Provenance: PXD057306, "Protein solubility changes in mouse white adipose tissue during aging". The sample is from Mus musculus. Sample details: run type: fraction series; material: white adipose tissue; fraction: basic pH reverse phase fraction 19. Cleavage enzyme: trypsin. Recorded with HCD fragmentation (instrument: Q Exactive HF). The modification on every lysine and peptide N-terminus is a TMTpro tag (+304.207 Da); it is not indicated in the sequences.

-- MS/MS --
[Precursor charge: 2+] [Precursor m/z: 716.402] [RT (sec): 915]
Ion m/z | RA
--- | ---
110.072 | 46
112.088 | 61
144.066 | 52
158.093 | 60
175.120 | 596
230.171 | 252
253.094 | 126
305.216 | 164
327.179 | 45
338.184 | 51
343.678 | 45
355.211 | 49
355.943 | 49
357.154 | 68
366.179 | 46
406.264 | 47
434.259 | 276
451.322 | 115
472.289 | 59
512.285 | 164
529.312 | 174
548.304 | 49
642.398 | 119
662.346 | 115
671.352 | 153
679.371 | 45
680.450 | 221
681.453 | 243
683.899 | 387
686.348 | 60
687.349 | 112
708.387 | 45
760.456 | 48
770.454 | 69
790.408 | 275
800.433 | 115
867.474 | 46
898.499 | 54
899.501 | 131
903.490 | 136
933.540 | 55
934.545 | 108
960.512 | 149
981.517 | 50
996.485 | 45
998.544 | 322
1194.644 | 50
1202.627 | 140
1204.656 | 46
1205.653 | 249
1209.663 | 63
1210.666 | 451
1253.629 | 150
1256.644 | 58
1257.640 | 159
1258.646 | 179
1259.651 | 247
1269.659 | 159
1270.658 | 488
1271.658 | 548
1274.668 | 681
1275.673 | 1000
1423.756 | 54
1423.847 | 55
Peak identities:
- 175.120: y1
- 472.289: y4
- 529.312: y5
- 642.398: y6
- 770.454: y7
- 998.544: y9
- 434.259: b1
- 548.304: b2
- 662.346: b3
- 790.408: b4
- 903.490: b5
- 960.512: b6
- 158.093: y1-NH3
- 512.285: y5-NH3
- 867.474: y8-NH3
- 981.517: y9-NH3
- 406.264: a1
- 357.154: int(NNQ)
- 112.088: imm R-NH3
- 305.216: tag ion
Match: ENNQIGPSLR
Estimated probability: 0.99
Calculated monoisotopic mass: 1430.7802 Da | Backbone bonds with an ion: 7 of 9 | From protein: NFX1-type zinc finger-containing protein 1 (Znfx1, Q8R151) | Stretches of unproven order: P7-L9